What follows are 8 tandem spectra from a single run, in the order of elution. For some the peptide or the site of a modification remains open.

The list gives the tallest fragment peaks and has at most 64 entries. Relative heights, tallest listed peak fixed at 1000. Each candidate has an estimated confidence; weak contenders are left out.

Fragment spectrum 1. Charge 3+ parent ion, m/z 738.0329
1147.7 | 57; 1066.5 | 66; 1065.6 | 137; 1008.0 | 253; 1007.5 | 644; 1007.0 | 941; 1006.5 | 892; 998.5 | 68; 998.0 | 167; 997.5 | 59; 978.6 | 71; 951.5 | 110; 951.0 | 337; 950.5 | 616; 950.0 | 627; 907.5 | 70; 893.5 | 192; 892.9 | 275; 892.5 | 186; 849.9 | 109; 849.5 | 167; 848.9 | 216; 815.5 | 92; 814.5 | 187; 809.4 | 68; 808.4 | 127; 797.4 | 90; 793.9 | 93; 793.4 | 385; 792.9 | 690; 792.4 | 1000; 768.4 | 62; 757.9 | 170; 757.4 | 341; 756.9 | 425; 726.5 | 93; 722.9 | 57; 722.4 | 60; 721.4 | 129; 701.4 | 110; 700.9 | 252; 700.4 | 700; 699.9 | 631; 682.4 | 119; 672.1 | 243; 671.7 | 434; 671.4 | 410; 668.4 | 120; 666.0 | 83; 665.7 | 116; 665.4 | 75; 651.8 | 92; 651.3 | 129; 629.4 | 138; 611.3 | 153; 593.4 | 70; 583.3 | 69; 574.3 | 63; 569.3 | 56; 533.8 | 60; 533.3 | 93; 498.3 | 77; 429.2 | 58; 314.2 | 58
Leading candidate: SIIDSIANPHVPEAGETYNGK
P(correct): 99%
Could also be: none found
Modified residues: none | Intensity explained: 42% | Observed mass: 2211.077 Da
Ion assignments: 314.2 b3 | 429.2 b4 | 498.3 b5-H2O | 533.3 y10^2 | 611.3 b6-H2O | 629.4 b6 | 651.3 y12^2 | 671.7 y19^3 | 682.4 b7-H2O | 699.9 y13^2 | 722.9 b14^2 | 756.9 y14^2 | 768.4 y7 | 792.4 y15^2 | 797.4 b8-NH3 | 814.5 b8 | 815.5 b8 M+1 | 848.9 y16^2 | 892.5 y17^2 | 893.5 b9-H2O | 950.0 y18^2 | 997.5 y19-H2O^2 | 1006.5 y19^2 | 1065.6 y10 | 1066.5 y10 M+1 | 1147.7 b11

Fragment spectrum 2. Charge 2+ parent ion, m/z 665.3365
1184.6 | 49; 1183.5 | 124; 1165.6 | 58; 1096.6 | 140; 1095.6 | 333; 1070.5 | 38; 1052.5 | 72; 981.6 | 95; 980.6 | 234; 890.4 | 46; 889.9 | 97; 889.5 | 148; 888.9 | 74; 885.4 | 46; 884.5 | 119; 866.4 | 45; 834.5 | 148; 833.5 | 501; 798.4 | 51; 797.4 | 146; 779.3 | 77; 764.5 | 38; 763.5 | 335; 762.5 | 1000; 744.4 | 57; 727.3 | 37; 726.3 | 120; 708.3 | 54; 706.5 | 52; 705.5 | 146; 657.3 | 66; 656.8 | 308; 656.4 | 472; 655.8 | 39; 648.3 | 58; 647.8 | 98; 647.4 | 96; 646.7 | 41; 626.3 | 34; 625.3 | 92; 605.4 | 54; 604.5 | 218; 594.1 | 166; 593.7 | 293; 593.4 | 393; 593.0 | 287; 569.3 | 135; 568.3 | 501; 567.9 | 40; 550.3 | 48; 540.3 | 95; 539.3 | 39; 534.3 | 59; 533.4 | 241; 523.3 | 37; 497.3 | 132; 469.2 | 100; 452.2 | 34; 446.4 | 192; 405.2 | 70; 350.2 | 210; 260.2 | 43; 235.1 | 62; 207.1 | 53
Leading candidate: AYDFAGTASSVLK
P(correct): 99%
Could also be: none found
Modified residues: none | Intensity explained: 73% | Observed mass: 1328.658 Da
Ion assignments: 207.1 a2 | 235.1 b2 | 260.2 y2 | 350.2 b3 | 446.4 y4 | 469.2 a4 | 497.3 b4 | 533.4 y5 | 534.3 y5 M+1 | 540.3 a5 | 550.3 b5-H2O | 568.3 b5 | 569.3 b5 M+1 | 604.5 y6 | 605.4 y6 M+1 | 625.3 b6 | 626.3 b6 M+1 | 656.4 prec-H2O^2 | 705.5 y7 | 706.5 y7 M+1 | 708.3 b7-H2O | 726.3 b7 | 727.3 b7 M+1 | 744.4 y8-H2O | 762.5 y8 | 763.5 y8 M+1 | 779.3 b8-H2O | 797.4 b8 | 798.4 b8 M+1 | 833.5 y9 | 834.5 y9 M+1 | 866.4 b9-H2O | 884.5 b9 | 885.4 b9 M+1 | 980.6 y10 | 981.6 y10 M+1 | 1052.5 b11-H2O | 1070.5 b11 | 1095.6 y11 | 1096.6 y11 M+1 | 1165.6 b12-H2O | 1183.5 b12 | 1184.6 b12 M+1

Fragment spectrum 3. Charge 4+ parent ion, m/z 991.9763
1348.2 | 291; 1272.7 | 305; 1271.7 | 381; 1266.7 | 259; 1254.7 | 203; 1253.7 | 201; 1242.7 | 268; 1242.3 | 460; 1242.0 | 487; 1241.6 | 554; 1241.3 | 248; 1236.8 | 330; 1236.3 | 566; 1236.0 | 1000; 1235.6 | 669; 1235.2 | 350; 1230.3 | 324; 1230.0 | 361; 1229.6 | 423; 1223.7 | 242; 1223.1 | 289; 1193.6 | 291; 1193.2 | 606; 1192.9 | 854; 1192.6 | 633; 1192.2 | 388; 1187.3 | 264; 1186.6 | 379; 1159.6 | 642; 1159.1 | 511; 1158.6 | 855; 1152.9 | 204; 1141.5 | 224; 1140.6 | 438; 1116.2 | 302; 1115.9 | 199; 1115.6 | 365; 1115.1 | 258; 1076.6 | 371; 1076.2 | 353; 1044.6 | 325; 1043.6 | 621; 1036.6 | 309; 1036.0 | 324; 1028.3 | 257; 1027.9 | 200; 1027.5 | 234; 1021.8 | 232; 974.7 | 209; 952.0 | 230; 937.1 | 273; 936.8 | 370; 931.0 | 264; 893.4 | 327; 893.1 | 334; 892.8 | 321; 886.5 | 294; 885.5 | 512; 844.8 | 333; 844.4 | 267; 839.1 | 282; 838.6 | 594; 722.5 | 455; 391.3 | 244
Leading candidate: FIADHGQNTVIIMGPGHGGPAGTSQSYLDGTYTETFPK
P(correct): 90%
Could also be: none found
Modified residues: none | Intensity explained: 34% | Observed mass: 3963.876 Da
Ion assignments: 391.3 y3 | 722.5 y6 | 844.8 b26^3 | 885.5 y7 | 886.5 y7 M+1 | 936.8 b28^3 | 952.0 b19^2 | 1028.3 y30^3 | 1036.0 b21^2 | 1043.6 y9 | 1044.6 y9 M+1 | 1115.1 b23^2 | 1158.6 y10 | 1192.6 b35^3 | 1236.0 y36^3 | 1241.6 b36^3 | 1253.7 y11-H2O | 1271.7 y11 | 1272.7 y11 M+1

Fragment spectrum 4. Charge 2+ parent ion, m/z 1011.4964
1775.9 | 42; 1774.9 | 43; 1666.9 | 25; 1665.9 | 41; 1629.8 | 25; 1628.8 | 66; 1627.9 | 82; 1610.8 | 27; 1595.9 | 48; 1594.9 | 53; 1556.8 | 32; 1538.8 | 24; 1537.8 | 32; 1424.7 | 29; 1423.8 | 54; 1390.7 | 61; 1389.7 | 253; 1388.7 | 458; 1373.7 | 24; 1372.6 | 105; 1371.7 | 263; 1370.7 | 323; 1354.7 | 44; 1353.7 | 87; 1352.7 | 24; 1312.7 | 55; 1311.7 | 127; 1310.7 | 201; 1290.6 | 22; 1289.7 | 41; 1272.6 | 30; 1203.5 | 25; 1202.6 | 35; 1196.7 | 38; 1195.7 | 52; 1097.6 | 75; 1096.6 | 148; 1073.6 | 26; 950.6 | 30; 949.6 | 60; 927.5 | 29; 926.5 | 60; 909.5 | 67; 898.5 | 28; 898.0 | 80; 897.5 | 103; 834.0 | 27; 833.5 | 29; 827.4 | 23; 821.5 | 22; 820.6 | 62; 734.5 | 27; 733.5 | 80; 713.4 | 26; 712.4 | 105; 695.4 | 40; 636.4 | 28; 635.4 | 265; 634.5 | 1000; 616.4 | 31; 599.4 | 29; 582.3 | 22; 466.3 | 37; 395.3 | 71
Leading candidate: DIQAGNLDVM[Oxidation]ESVPAAFTK
P(correct): 99%
Could also be: none found
Modified residues: oxidation on M10 | Intensity explained: 83% | Observed mass: 2020.978 Da
Ion assignments: 395.3 y3 | 466.3 y4 | 582.3 b6-NH3 | 599.4 b6 | 616.4 y6-H2O | 634.5 y6 | 635.4 y6 M+1 | 695.4 b7-NH3 | 712.4 b7 | 713.4 b7 M+1 | 733.5 y7 | 734.5 y7 M+1 | 820.6 y8 | 821.5 y8 M+1 | 827.4 b8 | 833.5 y16^2 | 897.5 y17^2 | 909.5 b9-NH3 | 926.5 b9 | 927.5 b9 M+1 | 949.6 y9 | 950.6 y9 M+1 | 1073.6 b10 | 1096.6 y10 | 1097.6 y10 M+1 | 1195.7 y11 | 1196.7 y11 M+1 | 1202.6 b11 | 1203.5 b11 M+1 | 1272.6 b12-NH3 | 1289.7 b12 | 1290.6 b12 M+1 | 1310.7 y12 | 1311.7 y12 M+1 | 1370.7 b13-H2O | 1388.7 b13 | 1389.7 b13 M+1 | 1423.8 y13 | 1424.7 y13 M+1 | 1537.8 y14 | 1556.8 b15 | 1594.9 y15 | 1595.9 y15 M+1 | 1610.8 b16-NH3 | 1627.9 b16 | 1628.8 b16 M+1 | 1665.9 y16 | 1666.9 y16 M+1 | 1774.9 b17

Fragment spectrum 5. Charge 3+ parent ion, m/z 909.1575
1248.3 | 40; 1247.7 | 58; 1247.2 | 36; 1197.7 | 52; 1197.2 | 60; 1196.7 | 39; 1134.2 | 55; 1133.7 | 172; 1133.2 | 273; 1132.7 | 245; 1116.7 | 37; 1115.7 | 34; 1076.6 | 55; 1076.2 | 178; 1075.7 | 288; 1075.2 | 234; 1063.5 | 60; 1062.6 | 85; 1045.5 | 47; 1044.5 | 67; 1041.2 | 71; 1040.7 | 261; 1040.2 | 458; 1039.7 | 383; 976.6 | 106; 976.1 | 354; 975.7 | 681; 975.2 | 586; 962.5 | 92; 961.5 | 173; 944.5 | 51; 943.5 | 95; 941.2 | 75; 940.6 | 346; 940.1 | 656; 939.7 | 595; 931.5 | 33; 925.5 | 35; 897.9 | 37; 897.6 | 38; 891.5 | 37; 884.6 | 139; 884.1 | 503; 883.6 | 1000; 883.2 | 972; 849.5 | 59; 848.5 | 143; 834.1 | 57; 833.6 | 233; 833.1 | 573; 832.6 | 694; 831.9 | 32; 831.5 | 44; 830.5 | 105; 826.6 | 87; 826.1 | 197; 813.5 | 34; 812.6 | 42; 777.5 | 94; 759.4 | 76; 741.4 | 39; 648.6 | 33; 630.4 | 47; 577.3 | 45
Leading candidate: MTTQDAEAITPQSLINIRPVNATIK
P(correct): 90%
Could also be: none found
Modified residues: none | Intensity explained: 37% | Observed mass: 2724.451 Da
Ion assignments: 577.3 b5 | 777.5 b7 | 832.6 y15^2 | 848.5 b8 | 849.5 b8 M+1 | 883.2 y16^2 | 939.7 y17^2 | 943.5 b9-H2O | 961.5 b9 | 962.5 b9 M+1 | 975.2 y18^2 | 1039.7 y19^2 | 1044.5 b10-H2O | 1062.6 b10 | 1063.5 b10 M+1 | 1075.2 y20^2 | 1132.7 y21^2 | 1196.7 y22^2 | 1247.2 y23^2

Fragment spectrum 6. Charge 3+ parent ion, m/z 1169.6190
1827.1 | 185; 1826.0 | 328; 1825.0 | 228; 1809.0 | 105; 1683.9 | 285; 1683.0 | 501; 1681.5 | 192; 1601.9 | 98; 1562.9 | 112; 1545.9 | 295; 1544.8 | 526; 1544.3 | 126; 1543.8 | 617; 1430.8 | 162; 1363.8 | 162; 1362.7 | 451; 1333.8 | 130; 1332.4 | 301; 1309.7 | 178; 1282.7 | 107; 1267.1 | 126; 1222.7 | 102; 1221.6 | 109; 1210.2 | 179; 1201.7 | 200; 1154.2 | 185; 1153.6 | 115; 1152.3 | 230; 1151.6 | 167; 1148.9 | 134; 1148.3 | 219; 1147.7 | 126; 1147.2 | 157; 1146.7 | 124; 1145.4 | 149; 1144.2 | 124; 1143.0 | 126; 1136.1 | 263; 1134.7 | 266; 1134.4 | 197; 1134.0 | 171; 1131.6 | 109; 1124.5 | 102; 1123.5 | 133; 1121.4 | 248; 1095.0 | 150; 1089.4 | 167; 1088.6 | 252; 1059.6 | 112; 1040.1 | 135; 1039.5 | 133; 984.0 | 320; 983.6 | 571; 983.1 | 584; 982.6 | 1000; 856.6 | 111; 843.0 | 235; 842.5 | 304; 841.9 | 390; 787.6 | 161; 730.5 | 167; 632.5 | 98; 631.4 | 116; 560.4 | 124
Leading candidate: LYQQAEEILLNDLPAIPLYYSNASGVASLNVK
P(correct): 90%
Could also be: none found
Modified residues: none | Intensity explained: 35% | Observed mass: 3505.835 Da
Ion assignments: 560.4 y5 | 631.4 y6 | 730.5 y7 | 787.6 y8 | 841.9 y16^2 | 856.6 y9-H2O or b15^2 | 982.6 y19^2 | 1039.5 y20^2 | 1059.6 y11 | 1088.6 b9 | 1146.7 y12 | 1153.6 y22^2 | 1201.7 b10 | 1210.2 y23^2 | 1267.1 y24^2 | 1309.7 y13 | 1430.8 b12 | 1543.8 b13 | 1683.0 y16 | 1825.0 b16

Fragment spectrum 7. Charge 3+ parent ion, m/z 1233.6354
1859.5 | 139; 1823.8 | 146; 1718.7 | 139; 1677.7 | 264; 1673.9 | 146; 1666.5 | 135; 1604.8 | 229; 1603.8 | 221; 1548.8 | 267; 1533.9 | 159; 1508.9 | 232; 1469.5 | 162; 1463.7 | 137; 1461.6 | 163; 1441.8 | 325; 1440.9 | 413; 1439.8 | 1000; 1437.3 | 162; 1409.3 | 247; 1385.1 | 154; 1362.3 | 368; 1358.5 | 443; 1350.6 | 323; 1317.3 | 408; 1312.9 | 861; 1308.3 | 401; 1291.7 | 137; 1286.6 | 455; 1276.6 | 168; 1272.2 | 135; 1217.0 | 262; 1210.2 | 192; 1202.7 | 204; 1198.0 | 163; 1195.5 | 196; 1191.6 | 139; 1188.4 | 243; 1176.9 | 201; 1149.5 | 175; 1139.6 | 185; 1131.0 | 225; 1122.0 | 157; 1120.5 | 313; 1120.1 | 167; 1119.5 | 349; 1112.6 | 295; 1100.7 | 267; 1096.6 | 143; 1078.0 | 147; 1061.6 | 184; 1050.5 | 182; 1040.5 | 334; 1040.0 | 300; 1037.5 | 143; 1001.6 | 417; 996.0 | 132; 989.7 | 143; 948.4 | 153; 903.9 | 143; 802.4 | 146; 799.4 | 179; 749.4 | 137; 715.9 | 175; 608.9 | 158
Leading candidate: YGLAGEAAGSAISSLIGGFTTTAYPQNVGLLNLTGEGK
P(correct): 90%
Could also be: none found
Modified residues: none | Intensity explained: 24% | Observed mass: 3697.884 Da
Ion assignments: 948.4 b11 | 1001.6 y10 | 1061.6 b12 | 1100.7 y11 | 1119.5 y22^2 | 1131.0 b24^2 | 1276.6 y25^2 | 1439.8 y14 | 1440.9 y14 M+1 | 1548.8 b32^2 | 1673.9 y16 | 1823.8 b20

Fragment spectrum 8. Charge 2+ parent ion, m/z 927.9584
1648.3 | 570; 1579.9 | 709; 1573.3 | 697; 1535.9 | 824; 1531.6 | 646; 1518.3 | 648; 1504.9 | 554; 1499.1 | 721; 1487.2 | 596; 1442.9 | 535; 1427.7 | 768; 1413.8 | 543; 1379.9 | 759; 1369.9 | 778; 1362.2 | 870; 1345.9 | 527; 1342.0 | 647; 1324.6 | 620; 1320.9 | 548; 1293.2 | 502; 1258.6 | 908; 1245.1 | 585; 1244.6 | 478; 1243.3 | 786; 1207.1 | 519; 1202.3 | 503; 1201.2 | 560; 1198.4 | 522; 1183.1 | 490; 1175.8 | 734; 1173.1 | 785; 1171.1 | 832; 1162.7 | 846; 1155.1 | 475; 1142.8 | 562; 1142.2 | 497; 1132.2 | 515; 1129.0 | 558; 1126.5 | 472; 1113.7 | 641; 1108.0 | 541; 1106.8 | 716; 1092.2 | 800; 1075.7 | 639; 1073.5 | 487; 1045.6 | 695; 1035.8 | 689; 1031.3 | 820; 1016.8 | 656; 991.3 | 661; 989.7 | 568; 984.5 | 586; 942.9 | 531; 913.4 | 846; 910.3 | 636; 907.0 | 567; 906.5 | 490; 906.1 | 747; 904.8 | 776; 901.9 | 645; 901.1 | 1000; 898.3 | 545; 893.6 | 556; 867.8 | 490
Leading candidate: DAVASAGSTLVELFGLC[+45.9877]R
P(correct): 50%
Could also be: none found
Observed mass: 1853.902 Da
Ion assignments: no ion series assigned

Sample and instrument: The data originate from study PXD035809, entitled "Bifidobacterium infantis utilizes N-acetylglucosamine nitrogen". The study covers Bifidobacterium longum subsp. infantis and Bifidobacterium longum subsp. infantis ATCC 15697 = JCM 1222 = DSM 20088. Sample details: strain: ATCC 15697 (UMA 272); material: cells; medium: modified MRS with L-cysteine 0.03% only; time: mid-exponential phase. Digestion enzyme: trypsin. Recorded on Orbitrap Fusion. Fragment m/z values are accurate only to about 0.5.